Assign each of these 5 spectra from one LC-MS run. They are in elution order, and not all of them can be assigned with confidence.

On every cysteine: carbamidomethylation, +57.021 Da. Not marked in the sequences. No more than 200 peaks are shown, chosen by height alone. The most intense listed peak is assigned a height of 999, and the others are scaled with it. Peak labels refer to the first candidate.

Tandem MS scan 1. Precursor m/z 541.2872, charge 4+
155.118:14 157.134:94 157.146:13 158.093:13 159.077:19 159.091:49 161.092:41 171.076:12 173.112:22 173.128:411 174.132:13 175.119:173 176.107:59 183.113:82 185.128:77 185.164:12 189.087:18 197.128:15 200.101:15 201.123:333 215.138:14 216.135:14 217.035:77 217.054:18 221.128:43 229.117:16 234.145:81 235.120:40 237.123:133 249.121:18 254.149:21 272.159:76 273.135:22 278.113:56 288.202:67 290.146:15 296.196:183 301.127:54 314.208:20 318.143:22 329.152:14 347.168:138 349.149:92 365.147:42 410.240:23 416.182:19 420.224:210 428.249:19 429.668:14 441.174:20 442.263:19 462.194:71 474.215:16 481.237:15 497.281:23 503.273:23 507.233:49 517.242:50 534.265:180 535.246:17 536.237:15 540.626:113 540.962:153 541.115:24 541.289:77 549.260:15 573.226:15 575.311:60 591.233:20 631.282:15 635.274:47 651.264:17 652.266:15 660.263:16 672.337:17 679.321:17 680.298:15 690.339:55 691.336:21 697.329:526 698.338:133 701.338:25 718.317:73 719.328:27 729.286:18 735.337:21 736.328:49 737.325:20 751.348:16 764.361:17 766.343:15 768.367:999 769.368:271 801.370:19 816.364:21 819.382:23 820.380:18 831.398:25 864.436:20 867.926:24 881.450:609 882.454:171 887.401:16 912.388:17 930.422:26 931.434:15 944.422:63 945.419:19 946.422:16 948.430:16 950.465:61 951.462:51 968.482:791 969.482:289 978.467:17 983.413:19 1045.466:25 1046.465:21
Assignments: nothing assigned
Leading candidate: unknown

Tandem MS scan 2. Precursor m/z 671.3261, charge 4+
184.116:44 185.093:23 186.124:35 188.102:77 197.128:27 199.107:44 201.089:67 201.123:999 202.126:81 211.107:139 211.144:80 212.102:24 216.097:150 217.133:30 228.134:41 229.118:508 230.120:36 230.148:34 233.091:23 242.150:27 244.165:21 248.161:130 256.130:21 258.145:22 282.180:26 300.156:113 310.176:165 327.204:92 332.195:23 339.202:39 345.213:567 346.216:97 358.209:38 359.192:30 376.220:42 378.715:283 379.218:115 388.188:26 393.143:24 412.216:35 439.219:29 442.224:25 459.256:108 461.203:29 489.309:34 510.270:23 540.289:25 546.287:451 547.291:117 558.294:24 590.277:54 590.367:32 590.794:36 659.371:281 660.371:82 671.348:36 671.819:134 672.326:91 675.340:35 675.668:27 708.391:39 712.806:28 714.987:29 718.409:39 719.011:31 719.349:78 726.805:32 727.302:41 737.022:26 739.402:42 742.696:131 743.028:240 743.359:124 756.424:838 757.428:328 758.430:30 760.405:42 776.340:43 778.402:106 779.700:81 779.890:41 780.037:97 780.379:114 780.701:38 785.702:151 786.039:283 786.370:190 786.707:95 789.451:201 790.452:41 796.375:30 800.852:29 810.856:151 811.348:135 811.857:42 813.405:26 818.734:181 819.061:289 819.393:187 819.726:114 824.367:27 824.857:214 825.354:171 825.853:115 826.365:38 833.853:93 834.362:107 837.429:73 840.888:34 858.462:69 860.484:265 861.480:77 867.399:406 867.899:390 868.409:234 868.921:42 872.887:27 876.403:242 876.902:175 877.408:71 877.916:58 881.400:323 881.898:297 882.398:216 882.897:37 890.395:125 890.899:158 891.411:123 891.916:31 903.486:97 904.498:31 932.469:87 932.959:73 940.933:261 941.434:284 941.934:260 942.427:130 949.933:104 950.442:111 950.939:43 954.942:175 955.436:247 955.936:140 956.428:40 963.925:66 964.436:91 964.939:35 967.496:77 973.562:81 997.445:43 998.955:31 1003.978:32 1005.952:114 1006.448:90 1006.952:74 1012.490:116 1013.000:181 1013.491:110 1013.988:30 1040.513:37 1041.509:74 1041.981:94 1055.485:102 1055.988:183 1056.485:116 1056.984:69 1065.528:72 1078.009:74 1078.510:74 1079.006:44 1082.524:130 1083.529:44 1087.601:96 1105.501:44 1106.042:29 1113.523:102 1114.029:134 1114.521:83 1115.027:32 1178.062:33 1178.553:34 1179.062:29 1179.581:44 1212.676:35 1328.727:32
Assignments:
248.161: y(2)+
345.213: y(3)+
459.256: y(4)+
546.287: y(5)+
659.371: y(6)+
756.424: y(7)+
378.715: y(7)++
903.486: y(8)+
1212.676: y(11)+
760.405: y(13)++
932.469: y(16)++
1012.490: y(17)++
675.340: y(17)+++
1078.009: y(18)++
719.011: y(18)+++
1113.523: y(19)++
742.696: y(19)+++
1178.062: y(20)++
785.702: y(20)+++
818.734: y(21)+++
229.118: b(2)+
833.853: b(14)++
890.395: b(15)++
963.925: b(16)++
230.148: y(2)-H2O+
327.204: y(3)-H2O+
442.224: y(4)-NH3+
739.402: y(7)-NH3+
1003.978: y(17)-NH3++
211.107: b(2)-H2O+
310.176: b(3)-H2O+
439.219: b(4)-H2O+
726.805: b(12)-H2O++
727.302: b(12)-NH3++
824.857: b(14)-H2O++
881.400: b(15)-H2O++
954.942: b(16)-H2O++
955.436: b(16)-NH3++
201.123: a(2)+
188.102: internal NT-CO
197.128: internal PV
199.107: internal PT
211.144: internal PI
212.102: internal NP
216.097: internal NT
300.156: internal VEA
358.209: internal IFP
412.216: internal PISN
202.126: a(2)+ M+1
230.120: b(2)+ M+1
346.216: y(3)+ M+1
379.218: y(7)++ M+1
547.291: y(5)+ M+1
660.371: y(6)+ M+1
719.349: y(18)+++ M+1
743.028: y(19)+++ M+1
743.359: y(19)+++ M+2
757.428: y(7)+ M+1
758.430: y(7)+ M+2
786.039: y(20)+++ M+1
786.370: y(20)+++ M+2
786.707: y(20)+++ M+3
819.061: y(21)+++ M+1
819.393: y(21)+++ M+2
819.726: y(21)+++ M+3
825.354: b(14)-H2O++ M+1
825.853: b(14)-H2O++ M+2
834.362: b(14)++ M+1
881.898: b(15)-H2O++ M+1
882.398: b(15)-H2O++ M+2
882.897: b(15)-H2O++ M+3
890.899: b(15)++ M+1
904.498: y(8)+ M+1
955.936: b(16)-NH3++ M+1
1013.000: y(17)++ M+1
1078.510: y(18)++ M+1
1079.006: y(18)++ M+2
1114.029: y(19)++ M+1
1114.521: y(19)++ M+2
1115.027: y(19)++ M+3
Leading candidate: EVVEAMCENTERPVIFPISNPTK, carrying a sodium ion in place of a proton (+21.982 Da) at an undetermined site
How sure: 0.90
Alternative assignments: n/a
From protein: Malolactic enzyme (IGS65_008360, A0AAX1K1Q5)
Location: 384-406
Species: Streptococcus mutans

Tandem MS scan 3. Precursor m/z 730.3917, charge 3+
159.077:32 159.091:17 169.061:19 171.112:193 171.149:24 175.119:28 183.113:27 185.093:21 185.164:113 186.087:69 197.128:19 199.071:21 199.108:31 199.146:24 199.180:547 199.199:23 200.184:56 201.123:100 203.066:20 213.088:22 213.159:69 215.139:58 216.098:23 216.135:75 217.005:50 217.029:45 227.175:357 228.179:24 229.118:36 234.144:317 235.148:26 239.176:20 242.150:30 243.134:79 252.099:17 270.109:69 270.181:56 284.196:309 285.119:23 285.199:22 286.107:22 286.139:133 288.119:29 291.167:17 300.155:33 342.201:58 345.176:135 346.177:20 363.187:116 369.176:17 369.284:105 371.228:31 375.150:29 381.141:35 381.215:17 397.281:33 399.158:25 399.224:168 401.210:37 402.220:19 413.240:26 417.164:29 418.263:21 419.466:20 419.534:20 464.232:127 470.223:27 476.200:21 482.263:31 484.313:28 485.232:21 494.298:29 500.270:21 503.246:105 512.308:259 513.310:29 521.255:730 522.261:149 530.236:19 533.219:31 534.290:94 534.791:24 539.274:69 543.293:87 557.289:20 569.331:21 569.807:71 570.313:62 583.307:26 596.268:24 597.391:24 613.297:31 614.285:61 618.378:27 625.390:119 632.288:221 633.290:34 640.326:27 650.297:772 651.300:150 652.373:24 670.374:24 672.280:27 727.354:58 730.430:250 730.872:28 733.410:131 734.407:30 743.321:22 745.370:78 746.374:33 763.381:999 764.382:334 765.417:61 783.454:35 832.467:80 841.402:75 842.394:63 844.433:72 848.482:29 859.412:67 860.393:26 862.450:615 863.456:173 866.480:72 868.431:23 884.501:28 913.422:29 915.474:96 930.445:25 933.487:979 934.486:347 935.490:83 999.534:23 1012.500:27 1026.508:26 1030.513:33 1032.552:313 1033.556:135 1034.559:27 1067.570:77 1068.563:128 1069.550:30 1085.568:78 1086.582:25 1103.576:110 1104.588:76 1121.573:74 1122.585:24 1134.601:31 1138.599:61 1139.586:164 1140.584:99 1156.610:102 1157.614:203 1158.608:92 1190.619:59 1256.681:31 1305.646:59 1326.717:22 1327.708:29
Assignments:
234.144: y(2)+
363.187: y(3)+
464.232: y(4)+
521.255: y(5)+
650.297: y(6)+
763.381: y(7)+
862.450: y(8)+
933.487: y(9)+
1032.552: y(10)+
1103.576: y(11)+
1190.619: y(12)+
1305.646: y(13)+
227.175: b(2)+
284.196: b(3)+
397.281: b(4)+
512.308: b(5)+
625.390: b(6)+
783.454: b(8)+
884.501: b(9)+
999.534: b(10)+
1157.614: b(12)+
1256.681: b(13)+
1327.708: b(14)+
216.135: y(2)-H2O+
345.176: y(3)-H2O+
503.246: y(5)-H2O+
632.288: y(6)-H2O+
745.370: y(7)-H2O+
844.433: y(8)-H2O+
915.474: y(9)-H2O+
1085.568: y(11)-H2O+
543.293: y(11)-H2O++
494.298: b(5)-H2O+
1068.563: b(11)-H2O+
1069.550: b(11)-NH3+
1139.586: b(12)-H2O+
199.180: a(2)+
369.284: a(4)+
484.313: a(5)+
597.391: a(6)+
159.077: internal GT
171.112: internal IG
185.164: internal VL-CO
201.123: internal ID-CO
203.066: internal N(deam)S
213.159: internal VL
215.139: internal LE-CO
229.118: internal ID
242.150: internal AVA
243.134: internal LE
270.109: internal EGT-H2O
270.181: internal VAV
286.139: internal GID
288.119: internal EGT
300.155: internal LEG
342.201: internal IDL
375.150: internal GTTN(deam)
399.224: internal IGID
413.240: internal AVLE
417.164: internal EGTE
200.184: a(2)+ M+1
228.179: b(2)+ M+1
235.148: y(2)+ M+1
285.199: b(3)+ M+1
346.177: y(3)-H2O+ M+1
513.310: b(5)+ M+1
522.261: y(5)+ M+1
633.290: y(6)-H2O+ M+1
651.300: y(6)+ M+1
746.374: y(7)-H2O+ M+1
764.382: y(7)+ M+1
863.456: y(8)+ M+1
934.486: y(9)+ M+1
935.490: y(9)+ M+2
1033.556: y(10)+ M+1
1034.559: y(10)+ M+2
1104.588: y(11)+ M+1
1140.584: b(12)-H2O+ M+1
1158.608: b(12)+ M+1
Leading candidate: IIGIDLGTTN(deam)SAVAVLEGTESK
How sure: 0.65
Alternative assignments: IIGIDLGTTNSAVAVLEGTESK with an M+1 precursor [0.30]
Either deamidation, or the instrument picked a heavier isotope.
From protein: Chaperone protein DnaK (dnaK, O06942)
Location: 4-25
Species: Streptococcus mutans

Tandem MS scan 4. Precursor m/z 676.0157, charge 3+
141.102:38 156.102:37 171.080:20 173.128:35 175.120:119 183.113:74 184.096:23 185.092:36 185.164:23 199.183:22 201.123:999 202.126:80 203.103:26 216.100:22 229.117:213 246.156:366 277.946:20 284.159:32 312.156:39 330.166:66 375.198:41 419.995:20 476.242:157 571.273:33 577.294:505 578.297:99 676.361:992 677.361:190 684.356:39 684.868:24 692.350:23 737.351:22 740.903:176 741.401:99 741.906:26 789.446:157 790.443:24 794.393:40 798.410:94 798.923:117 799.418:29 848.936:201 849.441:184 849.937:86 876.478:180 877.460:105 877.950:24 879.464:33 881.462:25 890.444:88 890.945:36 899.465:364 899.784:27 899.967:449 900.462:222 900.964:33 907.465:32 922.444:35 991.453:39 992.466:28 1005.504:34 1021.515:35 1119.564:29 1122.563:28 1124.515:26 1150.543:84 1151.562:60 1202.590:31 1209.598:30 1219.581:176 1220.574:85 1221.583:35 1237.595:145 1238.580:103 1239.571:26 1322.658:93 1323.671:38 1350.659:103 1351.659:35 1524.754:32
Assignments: nothing assigned
Leading candidate: no confident match

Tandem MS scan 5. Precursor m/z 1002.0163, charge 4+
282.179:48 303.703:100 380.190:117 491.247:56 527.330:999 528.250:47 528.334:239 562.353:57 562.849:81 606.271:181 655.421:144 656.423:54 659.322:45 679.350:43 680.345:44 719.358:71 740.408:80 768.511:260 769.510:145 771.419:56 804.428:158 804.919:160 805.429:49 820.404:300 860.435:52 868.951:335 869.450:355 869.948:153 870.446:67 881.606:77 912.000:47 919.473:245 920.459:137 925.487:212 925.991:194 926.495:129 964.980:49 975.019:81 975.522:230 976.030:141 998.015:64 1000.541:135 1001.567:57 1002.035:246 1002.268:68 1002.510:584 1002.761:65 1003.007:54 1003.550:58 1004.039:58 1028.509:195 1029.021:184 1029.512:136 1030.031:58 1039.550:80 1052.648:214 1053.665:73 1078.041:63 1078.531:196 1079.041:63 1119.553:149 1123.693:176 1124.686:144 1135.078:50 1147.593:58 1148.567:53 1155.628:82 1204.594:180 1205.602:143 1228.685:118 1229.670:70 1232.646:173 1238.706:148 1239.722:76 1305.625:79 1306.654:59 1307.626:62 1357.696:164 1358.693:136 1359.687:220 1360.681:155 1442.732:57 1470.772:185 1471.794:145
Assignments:
527.330: y(5)+
655.421: y(6)+
768.511: y(7)+
881.606: y(8)+
1052.648: y(10)+
1123.693: y(11)+
562.353: y(11)++
1238.706: y(12)+
771.419: y(15)++
964.980: y(20)++
1078.531: y(23)++
719.358: y(23)+++
1135.078: y(24)++
528.250: b(4)+
740.408: b(6)+
1228.685: b(10)+
1357.696: b(11)+
679.350: b(11)++
1470.772: b(12)+
804.428: b(13)++
868.951: b(14)++
925.487: b(15)++
975.019: b(16)++
1232.646: b(23)++
820.404: y(16)-NH3++
860.435: b(14)-NH3++
282.179: internal PAL
380.190: internal EIH
528.334: y(5)+ M+1
656.423: y(6)+ M+1
769.510: y(7)+ M+1
869.450: b(14)++ M+1
869.948: b(14)++ M+2
870.446: b(14)++ M+3
925.991: b(15)++ M+1
926.495: b(15)++ M+2
1079.041: y(23)++ M+1
1358.693: b(11)+ M+1
1359.687: b(11)+ M+2
1360.681: b(11)+ M+3
Leading candidate: QRQDVILFIDEIHEIVGAGSAGDGN(deam)MDAGNILKPALAR
How sure: 0.55
Alternative assignments: QRQDVILFIDEIHEIVGAGSAGDGNMDAGNILKPALAR with an M+1 precursor [0.10]
Either deamidation, or the instrument picked a heavier isotope.

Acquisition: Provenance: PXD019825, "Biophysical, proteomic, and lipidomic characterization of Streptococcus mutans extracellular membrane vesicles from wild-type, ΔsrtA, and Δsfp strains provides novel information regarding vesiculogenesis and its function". Sample species: Streptococcus mutans serotype C. Conditions of this sample: material: cytoplasmic membrane; medium: Terleckyj defined medium; genotype: srtA deletion. Peptides were produced with trypsin as the protease. Note that the instrument was Q Exactive HF.